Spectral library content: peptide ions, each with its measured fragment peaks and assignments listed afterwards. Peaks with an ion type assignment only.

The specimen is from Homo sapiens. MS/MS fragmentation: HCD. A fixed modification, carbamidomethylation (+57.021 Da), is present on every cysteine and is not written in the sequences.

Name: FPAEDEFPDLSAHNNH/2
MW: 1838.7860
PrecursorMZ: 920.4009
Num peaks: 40
110.071 18 imm H
120.081 39 imm F
141.102 20 int(PA-CO)
156.077 20 y(1)
169.097 27 int(PA)
217.134 51 a(2)
245.077 15 int(ED)
245.128 49 b(2)
270.120 20 y(2)
298.140 51 int(PAE)
316.115 10 int(AED)
316.165 25 b(3)
366.152 11 y(3)-H2O
367.137 18 y(3)-NH3
384.162 34 y(3)
392.146 10 int(DEF)
413.167 53 int(PAED)
417.211 11 a(4)
445.208 21 b(4)
504.196 11 y(4)-NH3
521.221 42 y(4)
542.208 27 int(PAEDE)
560.237 26 b(5)
592.260 18 y(5)
621.301 14 int(PDLSAH)
661.284 35 y(6)-H2O
671.267 11 b(6)-H2O
679.292 27 y(6)
689.279 37 b(6)
775.350 13 y(7)-NH3
792.376 28 y(7)
846.861 11 y(15)++
907.396 10 y(8)
986.439 9 y(9)-H2O
987.428 25 y(9)-NH3
1004.454 100 y(9)
1134.491 9 y(10)-NH3
1151.522 32 y(10)
1395.592 25 y(12)
1595.674 18 y(14)
Match confidence: 99%